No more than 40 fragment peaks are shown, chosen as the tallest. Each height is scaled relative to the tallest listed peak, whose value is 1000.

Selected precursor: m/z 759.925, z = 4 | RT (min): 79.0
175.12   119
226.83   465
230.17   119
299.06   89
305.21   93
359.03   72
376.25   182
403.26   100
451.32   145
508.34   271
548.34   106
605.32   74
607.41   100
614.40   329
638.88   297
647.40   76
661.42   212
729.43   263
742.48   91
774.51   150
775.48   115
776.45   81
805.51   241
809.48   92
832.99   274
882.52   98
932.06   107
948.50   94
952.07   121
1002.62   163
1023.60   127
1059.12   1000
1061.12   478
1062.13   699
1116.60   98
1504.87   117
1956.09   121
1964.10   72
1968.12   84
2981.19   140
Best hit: [+304.2071]-LGTAEGDAW[+3.9949]NK[+304.2071]DTFIPTVGK[+304.2071] [unlikely, 35%]; anything else [likely, 65%]
Peak assignments: 451.32 (y1), 508.34 (y2), 607.41 (y3), 805.51 (y5), 403.26 (y5++), 647.40 (b4), 776.45 (b5), 948.50 (b7), 1116.60 (b15++), 305.21 (tag ion)

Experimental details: The digesting enzyme was trypsin. Instrument used: Orbitrap Fusion Lumos.